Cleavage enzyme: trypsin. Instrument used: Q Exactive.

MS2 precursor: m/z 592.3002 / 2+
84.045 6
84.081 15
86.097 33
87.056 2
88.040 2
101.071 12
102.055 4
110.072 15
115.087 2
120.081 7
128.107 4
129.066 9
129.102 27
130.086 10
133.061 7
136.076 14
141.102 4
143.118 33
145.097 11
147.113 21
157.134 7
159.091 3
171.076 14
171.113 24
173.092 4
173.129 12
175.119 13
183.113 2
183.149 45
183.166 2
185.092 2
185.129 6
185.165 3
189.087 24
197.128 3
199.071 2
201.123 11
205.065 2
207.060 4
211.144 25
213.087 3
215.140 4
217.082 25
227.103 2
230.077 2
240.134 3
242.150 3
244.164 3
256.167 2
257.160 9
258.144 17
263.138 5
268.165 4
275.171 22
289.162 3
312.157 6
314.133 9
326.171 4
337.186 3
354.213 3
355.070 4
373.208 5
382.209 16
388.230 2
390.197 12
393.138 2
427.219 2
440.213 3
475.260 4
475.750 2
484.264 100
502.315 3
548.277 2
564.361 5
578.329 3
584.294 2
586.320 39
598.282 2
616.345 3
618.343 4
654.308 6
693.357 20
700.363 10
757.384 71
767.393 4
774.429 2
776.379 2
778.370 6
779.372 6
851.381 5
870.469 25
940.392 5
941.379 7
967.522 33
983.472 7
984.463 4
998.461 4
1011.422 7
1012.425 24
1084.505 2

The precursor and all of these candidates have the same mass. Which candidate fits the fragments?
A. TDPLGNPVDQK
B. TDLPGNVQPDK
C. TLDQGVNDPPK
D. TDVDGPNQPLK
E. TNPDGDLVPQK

Option A.

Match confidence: 99%
Peak labels:
- imm. Q-17, 84.045
- imm. K-17, 84.081
- imm. L/I, 86.097
- imm. N, 87.056
- imm. D, 88.040
- imm. Q, 101.071
- y1-18, 129.102
- y1-17, 130.086
- LG-28 internal, 143.118
- y1, 147.113
- LG internal, 171.113
- PL-28 internal, 183.149
- DP-28 internal, 185.092
- a2, 189.087
- PV internal, 197.128
- b2-18, 199.071
- PL internal, 211.144
- DP internal, 213.087
- b2, 217.082
- y2-18, 257.160
- y2-17, 258.144
- PLG internal, 268.165
- y2, 275.171
- PVD internal, 312.157
- b3, 314.133
- DPL internal, 326.171
- PLGN internal, 382.209
- y3, 390.197
- b4, 427.219
- PVDQ internal, 440.213
- y9-18^2, 475.260
- y9-17^2, 475.750
- y9^2, 484.264
- PLGNPV internal, 578.329
- y5, 586.320
- b6, 598.282
- y6, 700.363
- y7, 757.384
- y8, 870.469
- y9, 967.522